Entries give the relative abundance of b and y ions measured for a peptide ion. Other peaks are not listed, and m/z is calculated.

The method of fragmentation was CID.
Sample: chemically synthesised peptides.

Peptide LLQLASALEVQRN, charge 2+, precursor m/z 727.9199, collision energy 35
289.162 7 y2
355.234 5 b3
417.220 12 y3
468.318 4 b4
494.265 1 y9++
516.289 17 y4
539.355 13 b5
614.836 8 y11++
626.387 12 b6
645.331 24 y5
661.893 100 b12++
671.378 2 y12++
697.424 10 b7
758.416 18 y6
810.508 17 b8
829.453 9 y7
916.485 25 y8
939.551 17 b9
987.522 10 y9
1038.619 14 b10
1100.606 5 y10
1166.678 9 b11

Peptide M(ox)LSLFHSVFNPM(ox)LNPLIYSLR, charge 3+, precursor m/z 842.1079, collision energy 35
288.203 2 y2
373.189 1 b6++
375.235 6 y3
416.705 1 b7++
431.263 5 y7++
466.239 1 b8++
488.285 4 y8++
538.298 21 y4
539.773 7 b9++
596.795 6 b10++
608.311 2 b5
618.344 2 y10++
645.321 6 b11++
651.382 7 y5
666.871 100 y11++
718.839 24 b12++
723.892 9 y12++
745.370 3 b6
764.466 6 y6
775.381 30 b13++
797.427 7 y13++
832.402 41 b7
861.519 51 y7
880.929 5 b15++
890.477 2 y15++
931.471 7 b8
937.471 4 b16++
959.006 3 y16++
975.562 31 y8
994.013 19 b17++
1032.540 2 y17++
1075.544 13 b18++
1078.539 11 b9
1088.646 14 y9
1119.060 2 b19++
1132.598 8 y19++
1175.602 6 b20++
1189.141 2 y20++
1192.582 53 b10
1332.734 5 y11
1549.754 2 b13

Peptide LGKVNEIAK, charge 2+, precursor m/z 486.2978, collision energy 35
147.113 7 y1
171.113 4 b2
218.150 11 y2
299.208 12 b3
331.234 14 y3
377.727 2 b7++
398.276 27 b4
401.245 93 y7++
413.245 3 b8++
429.756 100 y8++
460.277 6 y4
512.319 3 b5
574.320 47 y5
641.362 14 b6
673.388 76 y6
754.446 14 b7
801.483 8 y7
825.483 18 b8
858.504 11 y8

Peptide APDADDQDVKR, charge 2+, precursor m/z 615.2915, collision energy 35
175.119 4 y1
284.124 21 b3
303.214 9 y2
355.161 12 b4
380.701 3 y6++
402.282 26 y3
438.215 3 y7++
470.188 33 b5
473.733 56 y8++
517.309 17 y4
528.236 2 b10++
531.247 100 y9++
579.773 90 y10++
585.215 45 b6
645.368 52 y5
713.274 3 b7
760.395 62 y6
828.301 28 b8
875.422 37 y7
927.369 14 b9
946.459 34 y8
1055.464 14 b10
1061.486 24 y9
1158.539 2 y10

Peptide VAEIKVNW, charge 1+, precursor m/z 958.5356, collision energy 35
300.155 9 b3
413.239 19 b4
541.334 16 b5
546.303 18 y4
640.403 100 b6
659.388 21 y5
754.446 54 b7
788.430 6 y6

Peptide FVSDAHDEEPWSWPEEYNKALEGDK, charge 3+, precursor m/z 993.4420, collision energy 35
319.161 7 y3
386.667 1 b7++
448.204 6 y4
449.203 4 b4
451.188 1 b8++
515.709 1 b9++
519.267 5 y9++
520.240 4 b5
561.288 7 y5
564.236 4 b10++
583.788 6 y10++
632.325 10 y6
648.309 5 y11++
657.299 12 b6
696.836 100 y12++
700.791 3 b12++
760.420 7 y7
772.326 16 b7
789.875 33 y13++
793.831 5 b13++
833.391 24 y14++
842.357 4 b14++
874.463 15 y8
901.369 14 b8
926.431 6 y15++
971.400 10 b16++
974.957 58 y16++
1030.411 47 b9
1037.526 17 y9
1039.479 14 y17++
1052.932 2 b17++
1104.000 7 y18++
1109.953 3 b18++
1127.464 5 b10
1161.513 39 y19++
1166.569 14 y10
1174.000 4 b19++
1209.519 4 b20++
1230.043 45 y20++
1266.061 19 b21++
1295.611 13 y11
1313.543 14 b11
1323.075 10 y22++
1330.582 17 b22++
1359.093 7 b23++
1392.664 80 y12
1400.575 16 b12
1578.743 6 y13
1586.655 22 b13
1665.776 3 y14
1812.750 2 b15
1948.908 1 y16

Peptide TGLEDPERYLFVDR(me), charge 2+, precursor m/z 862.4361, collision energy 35
491.777 4 y7++
550.298 2 y4
604.825 100 y9++
662.338 6 y10++
663.382 7 y5
726.859 3 y11++
783.402 1 y12++
811.912 1 y13++
826.446 4 y6
1174.574 2 b10
1208.642 1 y9
1321.642 2 b11
1535.738 9 b13